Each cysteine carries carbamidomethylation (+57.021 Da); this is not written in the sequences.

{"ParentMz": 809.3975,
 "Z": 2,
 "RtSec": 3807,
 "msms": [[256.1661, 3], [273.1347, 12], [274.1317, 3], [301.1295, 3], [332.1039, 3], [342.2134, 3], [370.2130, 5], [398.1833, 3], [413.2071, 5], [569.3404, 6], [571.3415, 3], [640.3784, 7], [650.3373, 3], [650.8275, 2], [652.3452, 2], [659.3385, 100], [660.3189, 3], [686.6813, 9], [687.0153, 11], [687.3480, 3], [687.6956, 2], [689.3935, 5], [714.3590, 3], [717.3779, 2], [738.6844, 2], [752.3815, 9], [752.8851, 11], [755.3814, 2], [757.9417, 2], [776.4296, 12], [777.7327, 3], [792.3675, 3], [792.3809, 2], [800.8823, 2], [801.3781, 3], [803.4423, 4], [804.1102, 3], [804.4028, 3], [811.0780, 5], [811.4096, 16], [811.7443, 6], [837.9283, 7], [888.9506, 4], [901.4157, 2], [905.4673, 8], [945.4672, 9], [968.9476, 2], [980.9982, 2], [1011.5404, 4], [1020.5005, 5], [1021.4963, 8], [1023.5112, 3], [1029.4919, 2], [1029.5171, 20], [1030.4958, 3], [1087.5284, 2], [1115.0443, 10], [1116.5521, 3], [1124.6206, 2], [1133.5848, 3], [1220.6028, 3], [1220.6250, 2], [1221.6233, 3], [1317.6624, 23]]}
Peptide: NWPSLDESNSISIR
ID confidence: 0.99
Also possible: none
Theoretical neutral mass: 1616.7794 Da | Explained intensity: 51% | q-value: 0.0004 | Order taken from the database: N9-R14
Marked peaks: a2 at 273.1347, b2 at 301.1295, b3 at 398.1833, PSLD internal at 413.2071, y12-H2O++ at 650.3373, y12-NH3++ at 650.8275, y12++ at 659.3385, y6 at 689.3935, y13++ at 752.3815, y13++ M+1 at 752.8851, y7 at 776.4296, parent-NH3++ at 800.8823, parent-NH3++ M+1 at 801.3781, y8 at 905.4673, y9 at 1020.5005, y10-NH3 at 1116.5521, y10 at 1133.5848, y11 at 1220.6028, y12 at 1317.6624

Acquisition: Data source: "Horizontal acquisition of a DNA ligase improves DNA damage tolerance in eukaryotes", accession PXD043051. Sample organism: Adineta vaga. Recorded for this sample: material: whole animal soluble protein extract. The protease used was trypsin. Instrument: timsTOF Pro.